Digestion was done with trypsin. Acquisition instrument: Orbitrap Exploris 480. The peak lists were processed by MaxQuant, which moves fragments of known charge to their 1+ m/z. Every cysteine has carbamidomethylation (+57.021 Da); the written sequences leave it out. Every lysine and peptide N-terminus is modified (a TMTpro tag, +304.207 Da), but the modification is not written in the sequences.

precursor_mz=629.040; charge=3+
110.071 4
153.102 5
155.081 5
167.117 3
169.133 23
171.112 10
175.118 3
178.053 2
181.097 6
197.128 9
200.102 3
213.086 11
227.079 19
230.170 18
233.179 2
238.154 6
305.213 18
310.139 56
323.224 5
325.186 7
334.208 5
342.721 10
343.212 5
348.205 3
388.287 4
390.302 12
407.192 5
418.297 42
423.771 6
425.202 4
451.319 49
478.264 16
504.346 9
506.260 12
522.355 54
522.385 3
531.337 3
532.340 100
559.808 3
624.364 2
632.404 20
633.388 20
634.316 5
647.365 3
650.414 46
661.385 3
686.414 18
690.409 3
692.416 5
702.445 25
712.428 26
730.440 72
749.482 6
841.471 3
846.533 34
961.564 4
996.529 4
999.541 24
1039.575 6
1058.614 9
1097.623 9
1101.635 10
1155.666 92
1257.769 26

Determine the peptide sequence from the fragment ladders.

The 3+ precursor at m/z 629.040 corresponds to a neutral mass of 1884.098 Da.

From the C-terminus, the y series, with water plus one proton (19.018) as its origin:
y1 451.319: +432.301 = K(+304.21)
y2 522.355: +71.036 = A
y3 650.414: +128.059 = Q
y4 749.482: +99.068 = V
y5 846.533: +97.051 = P
y6 961.564: +115.031 = D
y7 1058.614: +97.050 = P
y8 1155.666: +97.052 = P
Final y -> MH+: 729.44 = a gap (residues unknown)

The b series is read from the N-terminus and starts from a proton (1.007):
b1 418.297: +417.290 = L/I with the terminal +304.21
b2 532.340: +114.043 = N
b4 730.440: +198.100 = a gap (could be P + T, in either order)
b ion 1039.575: +309.135 = a gap (residues unknown)

These singly charged ions give only part of the sequence: LN<198.100>PPDPVQAK. Mass does not tell L from I, so L stands for either.

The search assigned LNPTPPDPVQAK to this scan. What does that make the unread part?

Gap 198.100 -> PT (198.100)
The whole peptide comes to 1884.097 Da, against 1884.098 measured.

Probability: 99%
Fragment assignments: 169.133 = internal-PV-CO; 197.128 = internal-PV; 200.102 = internal-QA; 213.086 = internal-PD; 305.213 = whole tag; 310.139 = internal-PPD; 325.186 = internal-PVQ; 390.302 = a(1); 407.192 = internal-PPDP; 418.297 = b(1); 423.771 = y(5)++; 451.319 = y(1); 504.346 = a(2); 506.260 = internal-PPDPV; 522.355 = y(2); 532.340 = b(2); 632.404 = y(3)-H2O; 633.388 = y(3)-NH3; 634.316 = internal-PPDPVQ; 650.414 = y(3); 702.445 = a(4); 712.428 = b(4)-H2O; 730.440 = b(4); 749.482 = y(4); 846.533 = y(5); 961.564 = y(6); 1039.575 = b(7); 1058.614 = y(7); 1155.666 = y(8)